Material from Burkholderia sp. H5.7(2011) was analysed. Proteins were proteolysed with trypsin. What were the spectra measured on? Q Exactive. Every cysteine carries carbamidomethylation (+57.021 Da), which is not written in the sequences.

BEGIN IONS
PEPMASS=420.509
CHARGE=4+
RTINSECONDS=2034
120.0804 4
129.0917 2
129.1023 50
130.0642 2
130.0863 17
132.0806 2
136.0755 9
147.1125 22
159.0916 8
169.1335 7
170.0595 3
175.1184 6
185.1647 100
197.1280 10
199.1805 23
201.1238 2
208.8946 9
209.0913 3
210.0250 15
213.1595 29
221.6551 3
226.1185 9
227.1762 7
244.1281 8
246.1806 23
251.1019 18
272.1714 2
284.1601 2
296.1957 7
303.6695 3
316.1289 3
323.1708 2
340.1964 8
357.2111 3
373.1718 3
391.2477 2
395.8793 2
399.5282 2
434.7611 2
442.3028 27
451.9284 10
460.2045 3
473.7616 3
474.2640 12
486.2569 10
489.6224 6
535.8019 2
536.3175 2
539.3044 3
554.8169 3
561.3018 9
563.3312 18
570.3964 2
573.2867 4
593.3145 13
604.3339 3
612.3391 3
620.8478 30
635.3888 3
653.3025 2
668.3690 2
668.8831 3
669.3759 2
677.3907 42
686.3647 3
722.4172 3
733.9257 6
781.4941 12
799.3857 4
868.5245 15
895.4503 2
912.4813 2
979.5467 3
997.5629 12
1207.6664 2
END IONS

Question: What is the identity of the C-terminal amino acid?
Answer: K = lysine.

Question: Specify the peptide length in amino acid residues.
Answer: 15 residues in total.

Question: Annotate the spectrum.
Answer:
147.1125  y1 +K
246.1806  y2 +V
442.3028  y4 +PV
221.6551  y4++
570.3964  y5 +K
781.4941  y7 +PN
391.2477  y7++
868.5245  y8 +S
434.7611  y8++
997.5629  y9 +E
563.3312  y10++ +K
620.8478  y11++ +D
677.3907  y12++ +L
451.9284  y12+++
733.9257  y13++ +I
489.6224  y13+++
213.1595  b2 +LV
129.1023  y1-H2O
130.0863  y1-NH3
979.5467  y9-H2O
554.8169  y10-NH3++
612.3391  y11-NH3++
668.8831  y12-NH3++
185.1647  a2
169.1335  PV-CO internal
197.1280  PV internal
199.1805  IL-CO internal
227.1762  IL internal
244.1281  DK internal
296.1957  PVV internal
340.1964  PNK internal
357.2111  LDK internal
373.1718  DKE internal
460.2045  DKES internal
486.2569  LDKE internal
536.3175  PNKPV internal
635.3888  PNKPVV internal

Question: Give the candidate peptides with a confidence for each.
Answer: LVILDKESPNKPVVK
Confidence: high, 99%

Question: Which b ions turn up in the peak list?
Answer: b2.

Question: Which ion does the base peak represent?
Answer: Identity of m/z 185.1647: a2 - the first 2 residues (LV), charge 1+, minus CO.

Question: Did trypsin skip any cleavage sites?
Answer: 1 altogether: after K6.